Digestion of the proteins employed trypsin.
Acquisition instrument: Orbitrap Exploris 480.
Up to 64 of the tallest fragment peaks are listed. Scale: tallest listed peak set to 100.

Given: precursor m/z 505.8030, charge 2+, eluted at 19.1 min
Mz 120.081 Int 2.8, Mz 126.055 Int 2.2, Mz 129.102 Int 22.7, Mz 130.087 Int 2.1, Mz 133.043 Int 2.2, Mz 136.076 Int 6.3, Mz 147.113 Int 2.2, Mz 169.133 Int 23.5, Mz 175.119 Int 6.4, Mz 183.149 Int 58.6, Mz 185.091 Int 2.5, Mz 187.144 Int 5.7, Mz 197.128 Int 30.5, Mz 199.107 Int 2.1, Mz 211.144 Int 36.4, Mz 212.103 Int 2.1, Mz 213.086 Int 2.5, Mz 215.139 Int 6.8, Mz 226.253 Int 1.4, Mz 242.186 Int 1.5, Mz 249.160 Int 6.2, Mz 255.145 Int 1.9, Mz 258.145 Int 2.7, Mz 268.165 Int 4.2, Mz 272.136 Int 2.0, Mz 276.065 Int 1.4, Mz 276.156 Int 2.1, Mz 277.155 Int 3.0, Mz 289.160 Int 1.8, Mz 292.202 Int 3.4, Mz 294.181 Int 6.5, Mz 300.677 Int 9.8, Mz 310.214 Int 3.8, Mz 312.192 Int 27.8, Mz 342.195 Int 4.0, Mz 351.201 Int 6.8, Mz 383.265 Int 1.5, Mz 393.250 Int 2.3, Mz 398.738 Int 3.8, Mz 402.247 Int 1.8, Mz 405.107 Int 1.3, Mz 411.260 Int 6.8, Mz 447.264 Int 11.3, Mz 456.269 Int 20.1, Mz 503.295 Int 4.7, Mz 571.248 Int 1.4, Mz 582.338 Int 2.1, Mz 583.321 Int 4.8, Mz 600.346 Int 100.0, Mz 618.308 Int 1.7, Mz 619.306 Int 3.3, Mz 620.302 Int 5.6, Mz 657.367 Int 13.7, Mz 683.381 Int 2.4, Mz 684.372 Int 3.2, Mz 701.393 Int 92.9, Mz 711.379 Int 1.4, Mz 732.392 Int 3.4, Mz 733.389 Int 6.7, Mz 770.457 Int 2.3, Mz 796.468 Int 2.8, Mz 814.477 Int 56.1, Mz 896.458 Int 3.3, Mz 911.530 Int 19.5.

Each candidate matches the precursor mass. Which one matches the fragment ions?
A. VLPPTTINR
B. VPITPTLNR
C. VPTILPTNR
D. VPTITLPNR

Option B.

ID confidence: firm, 99%
Assignments: y1 +R 175.12 | y2 +N 289.16 | y3 +L 402.25 | y4 +T 503.30 | y5 +P 600.35 | y5^2 300.68 | y6 +T 701.39 | y6^2 351.20 | y7 +I 814.48 | y8 +P 911.53 | y8^2 456.27 | b2 +VP 197.13 | b3 +I 310.21 | b4 +T 411.26 | y2-NH3 272.14 | y5-H2O 582.34 | y5-NH3 583.32 | y6-H2O 683.38 | y6-NH3 684.37 | y6-H2O^2 342.20 | y7-H2O 796.47 | y7-H2O^2 398.74 | y8-H2O^2 447.26 | b3-H2O 292.20 | b4-H2O 393.25 | a2 169.13 | a4 383.27 | internal PI-CO 183.15 | internal IT-CO 187.14 | internal TP 199.11 | internal PI 211.14 | internal IT 215.14 | internal PIT-H2O 294.18 | internal PIT 312.19